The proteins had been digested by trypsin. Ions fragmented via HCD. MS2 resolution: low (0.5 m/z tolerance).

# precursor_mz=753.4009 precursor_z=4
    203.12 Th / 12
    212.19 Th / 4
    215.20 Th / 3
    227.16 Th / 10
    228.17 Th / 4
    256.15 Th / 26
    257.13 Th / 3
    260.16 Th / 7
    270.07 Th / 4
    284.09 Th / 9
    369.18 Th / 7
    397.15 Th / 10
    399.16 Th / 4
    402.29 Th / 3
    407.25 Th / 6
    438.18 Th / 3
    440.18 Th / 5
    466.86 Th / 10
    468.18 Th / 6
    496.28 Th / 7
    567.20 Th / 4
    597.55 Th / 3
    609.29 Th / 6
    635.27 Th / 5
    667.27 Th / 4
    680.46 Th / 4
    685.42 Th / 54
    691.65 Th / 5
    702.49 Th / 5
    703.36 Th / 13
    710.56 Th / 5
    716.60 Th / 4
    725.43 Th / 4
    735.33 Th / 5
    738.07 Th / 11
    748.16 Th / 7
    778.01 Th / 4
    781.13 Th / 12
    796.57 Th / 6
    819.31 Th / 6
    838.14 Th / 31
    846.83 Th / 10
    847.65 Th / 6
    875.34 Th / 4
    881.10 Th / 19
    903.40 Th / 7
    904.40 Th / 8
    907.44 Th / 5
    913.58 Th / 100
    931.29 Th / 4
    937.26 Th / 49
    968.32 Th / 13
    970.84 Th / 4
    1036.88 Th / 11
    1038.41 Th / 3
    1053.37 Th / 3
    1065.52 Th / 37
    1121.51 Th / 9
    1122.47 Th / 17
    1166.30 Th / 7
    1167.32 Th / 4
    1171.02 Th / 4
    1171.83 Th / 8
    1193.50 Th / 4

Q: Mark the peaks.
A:
y_2: 260.16
y_3: 407.25
y_5: 635.27
y_10: 1193.50
y_12^2: 703.36
y_14^2: 796.57
y_15^2: 846.83
y_16^2: 903.40
y_17^2: 968.32
y_18^2: 1036.88
y_19^2: 1065.52
y_20^2: 1121.51
y_21^3: 781.13
y_24^3: 881.10
y_25^3: 913.58
y_26^3: 937.26
b_2: 203.12
y_18-H2O^3: 685.42
b_3-H2O: 256.15
y_23^3 or y_15-H2O^2: 838.14
b_22-H2O^2 or b_22-NH3^2: 1122.47

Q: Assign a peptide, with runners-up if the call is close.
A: TTAPEGLVLGHEITGEVIETGRDVEFIK 99%

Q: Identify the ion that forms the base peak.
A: The m/z 913.58 peak is y_25^3, meaning the last 25 residues (PEGLVLGHEITGEVIETGRDVEFIK), charge 3+.

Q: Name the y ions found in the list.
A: y2, y3, y5, y10, y12, y14, y15, y16, y17, y18, y19, y20, y21, y24, y25 and y26.